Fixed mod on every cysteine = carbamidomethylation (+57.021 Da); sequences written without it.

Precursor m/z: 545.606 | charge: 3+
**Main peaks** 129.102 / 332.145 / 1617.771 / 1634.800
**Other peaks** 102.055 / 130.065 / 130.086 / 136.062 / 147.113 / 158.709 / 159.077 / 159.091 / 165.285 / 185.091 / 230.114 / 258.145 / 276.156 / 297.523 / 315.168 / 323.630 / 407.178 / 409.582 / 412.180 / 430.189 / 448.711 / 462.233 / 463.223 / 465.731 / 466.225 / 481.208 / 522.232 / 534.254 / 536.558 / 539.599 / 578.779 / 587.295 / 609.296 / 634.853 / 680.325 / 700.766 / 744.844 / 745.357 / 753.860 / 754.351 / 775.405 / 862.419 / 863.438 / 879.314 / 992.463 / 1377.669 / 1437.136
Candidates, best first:
1. KEGDKSQSAEIWEK - 0.99
Chemical formula: C70H111N19O26
Theoretical neutral mass: 1633.7948 Da
Bond coverage: 10 of 13
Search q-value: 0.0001
Source protein: Arginine/serine-rich coiled-coil protein 2 (RSRC2, Q7L4I2)
Organism: Homo sapiens
Measured neutral mass: 1633.796 Da
Stretches of unproven order: K5-Q7, E10-I11
Peaks accounted for:
y1: 147.11
y2: 276.16
y3: 462.23
y6: 775.41
y7: 862.42
y12: 1377.67
y13++: 753.86
b2: 258.15
b3: 315.17
b4: 430.19
b9++: 466.23
b11++: 587.30
b12++: 680.33
b13++: 744.84
y1-H2O: 129.10
y1-NH3: 130.09
y13-NH3++: 745.36
b4-H2O: 412.18
b10-NH3++: 522.23
b11-NH3++: 578.78
precursor-H2O+++: 539.60
precursor: 1634.80
imm(E): 102.06
imm(W): 159.09

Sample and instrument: Derived from Homo sapiens. The sample: strain: HCT116; material: cells; treatment: DSP crosslinking; extract: immunoprecipitation, on-bead tryptic digest. Proteins were subjected to digestion with trypsin. MS/MS acquired on Q Exactive Plus. Processing: isotope clusters collapsed and converted to charge 1; other peaks left as measured.